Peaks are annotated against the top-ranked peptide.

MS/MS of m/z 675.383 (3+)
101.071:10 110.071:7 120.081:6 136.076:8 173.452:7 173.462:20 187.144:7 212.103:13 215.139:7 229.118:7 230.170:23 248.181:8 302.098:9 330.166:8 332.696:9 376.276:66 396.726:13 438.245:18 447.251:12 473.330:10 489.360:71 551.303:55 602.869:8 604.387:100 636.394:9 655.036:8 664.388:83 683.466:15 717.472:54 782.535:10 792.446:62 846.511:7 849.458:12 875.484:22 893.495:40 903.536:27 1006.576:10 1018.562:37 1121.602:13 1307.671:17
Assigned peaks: 376.28 y1; 489.36 y2; 604.39 y3; 717.47 y4; 846.51 y5; 903.54 y6; 1018.56 y7; 551.30 b3; 664.39 b4; 792.45 b5; 893.50 b6; 1006.58 b7; 1121.60 b8; 1307.67 b10; 875.48 b6-H2O; 636.39 a4; 187.14 int(TL-CO); 215.14 int(TL); 229.12 int(LD); 302.10 int(DGE); 330.17 int(TLD); 101.07 imm Q; 136.08 imm Y; 230.17 intact tag
Candidate: (tmt)-YSAIQTLDGEIDLK(tmt)
Est. probability: 99%
PTMs: a TMT 6/10/11-plex tag on the N-terminus and a TMT 6/10/11-plex tag on K14
Calculated mass: 2023.1243 Da
Bond coverage: 11 of 13
Organism: Homo sapiens
Observed mass: 2023.127 Da
Order taken from the database: Y1-A3

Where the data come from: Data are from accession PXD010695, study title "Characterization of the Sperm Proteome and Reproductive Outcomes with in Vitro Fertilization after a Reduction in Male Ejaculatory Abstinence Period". The sample was sourced from Homo sapiens. Protein cleavage by trypsin. For these measurements the instrument was Orbitrap Fusion and fragmentation was done by HCD.